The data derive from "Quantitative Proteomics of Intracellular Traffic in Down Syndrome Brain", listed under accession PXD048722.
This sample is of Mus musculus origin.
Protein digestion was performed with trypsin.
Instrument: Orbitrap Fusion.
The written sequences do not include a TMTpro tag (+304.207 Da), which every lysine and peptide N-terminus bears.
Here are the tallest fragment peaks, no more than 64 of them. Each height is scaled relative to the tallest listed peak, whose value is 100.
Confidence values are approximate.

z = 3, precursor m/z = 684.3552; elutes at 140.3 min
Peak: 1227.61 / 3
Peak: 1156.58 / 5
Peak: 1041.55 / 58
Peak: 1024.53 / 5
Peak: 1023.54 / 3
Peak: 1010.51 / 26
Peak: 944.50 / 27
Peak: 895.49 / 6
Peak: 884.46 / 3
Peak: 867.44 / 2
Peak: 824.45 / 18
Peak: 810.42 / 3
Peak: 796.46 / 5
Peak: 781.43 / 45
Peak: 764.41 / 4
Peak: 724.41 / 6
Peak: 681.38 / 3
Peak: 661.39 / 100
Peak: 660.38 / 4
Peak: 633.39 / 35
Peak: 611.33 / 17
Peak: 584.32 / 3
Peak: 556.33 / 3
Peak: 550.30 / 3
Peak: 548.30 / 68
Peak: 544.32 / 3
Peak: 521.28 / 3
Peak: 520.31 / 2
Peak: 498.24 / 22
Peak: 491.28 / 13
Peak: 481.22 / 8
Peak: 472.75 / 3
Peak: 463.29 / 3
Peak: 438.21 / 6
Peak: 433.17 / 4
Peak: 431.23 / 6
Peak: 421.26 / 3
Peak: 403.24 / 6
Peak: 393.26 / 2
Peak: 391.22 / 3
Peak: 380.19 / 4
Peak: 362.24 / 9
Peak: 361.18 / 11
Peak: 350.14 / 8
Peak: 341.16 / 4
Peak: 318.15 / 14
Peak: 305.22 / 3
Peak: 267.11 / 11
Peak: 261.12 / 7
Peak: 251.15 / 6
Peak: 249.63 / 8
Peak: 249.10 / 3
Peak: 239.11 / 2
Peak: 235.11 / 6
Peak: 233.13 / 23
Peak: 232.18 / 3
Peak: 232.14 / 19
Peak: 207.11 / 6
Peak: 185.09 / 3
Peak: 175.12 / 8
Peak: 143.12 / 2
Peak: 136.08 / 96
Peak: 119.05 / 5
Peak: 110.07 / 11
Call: GEGLYADPYGLLHEGR
Assignment confidence: 99%
Also possible: n/a
PTMs: only the fixed ones
Chemical formula: C86[13C]7H140N22[15N]2O28
Bond coverage: 15 of 15
Protein: SRC kinase signaling inhibitor 1 (Srcin1, Q9QWI6)
Protein's organism: Mus musculus
Order taken from the database: none
Ions assigned: y1 at 175.12, y2 at 232.14, y3 at 361.18, y4 at 498.24, y4^2 at 249.63, y5 at 611.33, y6 at 724.41, y7 at 781.43, y7^2 at 391.22, y8 at 944.50, y8^2 at 472.75, y9 at 1041.55, y9^2 at 521.28, y10 at 1156.58, y11 at 1227.61, b1 at 362.24, b2 at 491.28, b3 at 548.30, b4 at 661.39, b5 at 824.45, b6 at 895.49, b7 at 1010.51, y4-NH3 at 481.22, y7-NH3 at 764.41, y9-H2O at 1023.54, y9-NH3 at 1024.53, a2 at 463.29, a3 at 520.31, a4 at 633.39, a5 at 796.46, int YA-CO at 207.11, int PY-CO at 233.13, int YA at 235.11, int HE-CO at 239.11, int HE-H2O at 249.10, int LH at 251.15, int PY at 261.12, int HE at 267.11, int PYG at 318.15, int YAD at 350.14, int LHE at 380.19, int GLLH at 421.26, int PYGL at 431.23, int DPYG at 433.17, int PYGLL at 544.32, int PYGLLH at 681.38, imm(H) at 110.07, imm(Y) at 136.08, tag ion at 305.22